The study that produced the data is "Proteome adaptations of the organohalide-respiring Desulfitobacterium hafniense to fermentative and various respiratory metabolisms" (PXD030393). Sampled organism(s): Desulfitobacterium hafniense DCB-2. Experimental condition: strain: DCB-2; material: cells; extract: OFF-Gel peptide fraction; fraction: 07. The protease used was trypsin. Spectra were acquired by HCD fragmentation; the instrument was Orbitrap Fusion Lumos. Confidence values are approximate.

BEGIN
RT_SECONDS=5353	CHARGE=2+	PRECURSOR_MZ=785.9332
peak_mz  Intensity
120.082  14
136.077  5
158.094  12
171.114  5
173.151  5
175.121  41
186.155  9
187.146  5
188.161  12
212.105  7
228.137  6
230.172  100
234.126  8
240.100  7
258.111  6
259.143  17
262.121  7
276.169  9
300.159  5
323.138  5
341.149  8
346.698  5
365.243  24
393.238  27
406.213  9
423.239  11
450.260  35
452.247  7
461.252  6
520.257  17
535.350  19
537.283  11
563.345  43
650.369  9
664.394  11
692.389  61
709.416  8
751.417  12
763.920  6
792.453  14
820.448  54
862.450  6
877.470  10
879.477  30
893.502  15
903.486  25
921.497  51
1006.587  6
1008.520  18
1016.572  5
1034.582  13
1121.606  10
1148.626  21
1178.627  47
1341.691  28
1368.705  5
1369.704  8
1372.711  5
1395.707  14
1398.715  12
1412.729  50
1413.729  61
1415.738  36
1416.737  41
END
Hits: {"[+229.1629]-YGLEQTINFTR": "99%"}
Modifications: a TMT 6/10/11-plex tag on the N-terminus | Calculated monoisotopic mass: 1569.8354 Da | Precursor mass error: +10.5 ppm | Share of listed intensity explained: 71% | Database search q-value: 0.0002 | Protein: Zinc metalloprotease (Dhaf_3701, B8FR30) | Measured neutral mass: 1569.852 Da | Residues whose order the peaks leave open: none
What each peak is: y1 = 175.12 | y2 = 276.17 | y3 = 423.24 | y4 = 537.28 | y5 = 650.37 | y6 = 751.42 | y7 = 879.48 | y8 = 1008.52 | y9 = 1121.61 | y10 = 1178.63 | b1 = 393.24 | b2 = 450.26 | b3 = 563.35 | b4 = 692.39 | b5 = 820.45 | b6 = 921.50 | b7 = 1034.58 | b8 = 1148.63 | y1-NH3 = 158.09 | y2-NH3 = 259.14 | y3-NH3 = 406.21 | y4-NH3 = 520.26 | y7-NH3 = 862.45 | b6-H2O = 903.49 | b7-H2O = 1016.57 | a1 = 365.24 | a3 = 535.35 | a4 = 664.39 | a5 = 792.45 | a6 = 893.50 | a7 = 1006.59 | int(GL) = 171.11 | int(IN) = 228.14 | int(NF-CO) = 234.13 | int(EQ-H2O) = 240.10 | int(EQ) = 258.11 | int(NF) = 262.12 | int(GLE) = 300.16 | imm. F = 120.08 | imm. Y = 136.08 | whole tag = 230.17